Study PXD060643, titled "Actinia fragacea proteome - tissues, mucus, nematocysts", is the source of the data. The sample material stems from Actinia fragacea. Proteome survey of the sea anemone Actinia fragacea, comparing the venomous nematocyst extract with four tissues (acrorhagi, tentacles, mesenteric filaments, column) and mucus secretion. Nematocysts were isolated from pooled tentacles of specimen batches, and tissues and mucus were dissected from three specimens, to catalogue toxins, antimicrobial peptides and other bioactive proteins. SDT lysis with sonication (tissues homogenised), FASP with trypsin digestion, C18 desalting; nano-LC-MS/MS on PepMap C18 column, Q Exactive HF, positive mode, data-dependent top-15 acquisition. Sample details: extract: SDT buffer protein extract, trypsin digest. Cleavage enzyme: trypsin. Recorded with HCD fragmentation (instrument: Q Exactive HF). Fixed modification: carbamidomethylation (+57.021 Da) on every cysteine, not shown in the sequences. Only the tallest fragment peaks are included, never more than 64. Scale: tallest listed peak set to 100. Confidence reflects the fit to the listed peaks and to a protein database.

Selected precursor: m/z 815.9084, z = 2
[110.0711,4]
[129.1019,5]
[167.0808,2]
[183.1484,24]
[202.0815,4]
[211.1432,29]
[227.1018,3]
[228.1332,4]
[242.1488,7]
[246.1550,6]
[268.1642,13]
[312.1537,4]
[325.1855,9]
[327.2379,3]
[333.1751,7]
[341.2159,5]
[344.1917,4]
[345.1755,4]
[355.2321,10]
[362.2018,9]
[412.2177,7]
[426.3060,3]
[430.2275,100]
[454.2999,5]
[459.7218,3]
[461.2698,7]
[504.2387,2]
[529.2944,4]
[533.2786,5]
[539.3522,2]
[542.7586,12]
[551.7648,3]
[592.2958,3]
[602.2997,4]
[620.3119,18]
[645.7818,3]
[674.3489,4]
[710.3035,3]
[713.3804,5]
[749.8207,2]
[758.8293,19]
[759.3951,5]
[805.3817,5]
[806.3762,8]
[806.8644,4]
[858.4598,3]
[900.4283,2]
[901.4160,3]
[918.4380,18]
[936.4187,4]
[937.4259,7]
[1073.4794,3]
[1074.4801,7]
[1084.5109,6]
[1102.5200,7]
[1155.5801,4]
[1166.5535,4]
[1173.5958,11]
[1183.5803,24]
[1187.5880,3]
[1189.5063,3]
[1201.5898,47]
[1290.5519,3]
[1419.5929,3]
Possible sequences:
#1 LGPQHSPSNPSVPLGGS - 0.90
Theoretical neutral mass: 1629.8111 Da
Precursor mass error: -5.4 ppm
Source protein: Ras-related protein Rab-2 (LOC116298756, A0A6P8ID22)
Position in protein: 187-203
Neutral mass: 1629.802 Da
Specificity: one end was not made by the enzyme
Annotation: 430.2275 [y5], 1201.5898 [b12], 211.1432 [int. PL], 1183.5803 [b12-18], 183.1484 [int. PL-28], 620.3119 [b6], 918.4380 [b9], 268.1642 [b3], 542.7586 [b11-18^2+], 1173.5958 [a12], 325.1855 [int. PLGG], 412.2177 [y5-18], 333.1751 [y4], 1102.5200 [b11], 1084.5109 [b11-18], 713.3804 [y8], 533.2786 [b5], 110.0711 [imm H], 529.2944 [y6], 202.0815 [y3-18], 602.2997 [b6-18], 228.1332 [int. LGG], 459.7218 [b9^2+], 592.2958 [b12-18^2+], 551.7648 [b11^2+], 901.4160 [b9-17], 900.4283 [b9-18]